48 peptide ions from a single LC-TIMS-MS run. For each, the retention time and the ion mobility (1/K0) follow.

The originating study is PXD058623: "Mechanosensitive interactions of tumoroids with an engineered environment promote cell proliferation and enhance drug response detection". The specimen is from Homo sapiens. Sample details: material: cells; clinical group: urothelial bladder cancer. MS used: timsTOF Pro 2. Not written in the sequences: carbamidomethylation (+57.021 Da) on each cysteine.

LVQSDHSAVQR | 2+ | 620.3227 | 6.3 min | 0.913
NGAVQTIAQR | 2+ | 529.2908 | 10.8 min | 0.807
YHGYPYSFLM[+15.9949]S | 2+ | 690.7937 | 32.1 min | 0.914
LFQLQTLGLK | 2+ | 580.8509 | 35.9 min | 0.875
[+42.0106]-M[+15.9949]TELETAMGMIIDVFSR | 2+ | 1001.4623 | 42.5 min | 1.238
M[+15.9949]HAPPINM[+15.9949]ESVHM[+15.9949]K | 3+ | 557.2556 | 8.0 min | 0.822
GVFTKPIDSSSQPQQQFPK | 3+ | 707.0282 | 21.1 min | 0.917
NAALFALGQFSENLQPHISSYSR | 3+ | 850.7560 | 38.8 min | 1.003
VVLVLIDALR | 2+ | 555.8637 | 41.0 min | 0.890
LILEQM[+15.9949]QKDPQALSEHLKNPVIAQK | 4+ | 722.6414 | 24.5 min | 0.882
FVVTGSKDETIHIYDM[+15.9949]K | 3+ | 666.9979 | 21.4 min | 0.918
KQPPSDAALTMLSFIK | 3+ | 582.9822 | 38.0 min | 0.831
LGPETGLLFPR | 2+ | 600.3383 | 34.1 min | 0.903
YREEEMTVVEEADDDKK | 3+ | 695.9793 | 15.7 min | 0.921
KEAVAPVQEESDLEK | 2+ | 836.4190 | 13.7 min | 1.008
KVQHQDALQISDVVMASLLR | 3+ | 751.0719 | 39.9 min | 0.977
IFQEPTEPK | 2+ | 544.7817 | 15.0 min | 0.846
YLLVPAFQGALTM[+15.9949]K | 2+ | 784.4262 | 38.2 min | 1.013
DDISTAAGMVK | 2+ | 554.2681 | 21.3 min | 0.852
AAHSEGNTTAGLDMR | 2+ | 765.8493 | 10.9 min | 0.972
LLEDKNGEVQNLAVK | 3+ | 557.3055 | 18.6 min | 0.791
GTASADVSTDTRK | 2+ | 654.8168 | 6.0 min | 0.928
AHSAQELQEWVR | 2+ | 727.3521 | 21.7 min | 0.967
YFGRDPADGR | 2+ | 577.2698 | 10.2 min | 0.856
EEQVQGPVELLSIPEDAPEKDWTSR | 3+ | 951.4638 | 36.7 min | 1.075
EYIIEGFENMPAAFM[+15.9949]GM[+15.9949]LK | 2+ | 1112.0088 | 40.8 min | 1.204
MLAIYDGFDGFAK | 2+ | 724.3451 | 37.7 min | 0.970
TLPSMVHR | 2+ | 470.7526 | 13.0 min | 0.802
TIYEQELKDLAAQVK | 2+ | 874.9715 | 33.8 min | 1.155
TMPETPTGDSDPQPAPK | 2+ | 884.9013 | 13.6 min | 1.027
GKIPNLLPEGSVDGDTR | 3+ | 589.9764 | 26.3 min | 0.821
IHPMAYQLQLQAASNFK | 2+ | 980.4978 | 30.7 min | 1.173
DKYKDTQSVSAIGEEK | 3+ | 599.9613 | 10.6 min | 0.825
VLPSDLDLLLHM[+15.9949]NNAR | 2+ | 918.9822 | 34.8 min | 1.154
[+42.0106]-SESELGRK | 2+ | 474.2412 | 8.6 min | 0.777
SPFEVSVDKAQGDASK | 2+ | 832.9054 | 17.3 min | 1.052
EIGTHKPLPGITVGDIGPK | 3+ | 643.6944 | 24.8 min | 0.904
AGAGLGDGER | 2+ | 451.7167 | 7.5 min | 0.774
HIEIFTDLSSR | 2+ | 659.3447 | 27.7 min | 0.934
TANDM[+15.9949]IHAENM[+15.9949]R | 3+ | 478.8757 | 6.4 min | 0.755
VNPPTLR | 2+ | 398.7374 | 13.5 min | 0.759
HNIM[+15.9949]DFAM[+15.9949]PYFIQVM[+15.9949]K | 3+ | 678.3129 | 32.6 min | 0.907
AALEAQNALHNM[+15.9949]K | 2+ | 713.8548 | 11.0 min | 1.020
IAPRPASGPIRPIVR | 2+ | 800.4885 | 15.0 min | 1.017
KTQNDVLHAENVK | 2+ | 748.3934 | 8.9 min | 0.994
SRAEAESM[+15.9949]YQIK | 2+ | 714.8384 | 9.8 min | 0.948
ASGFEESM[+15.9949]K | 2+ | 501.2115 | 7.7 min | 0.777
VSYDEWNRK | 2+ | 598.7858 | 13.6 min | 0.868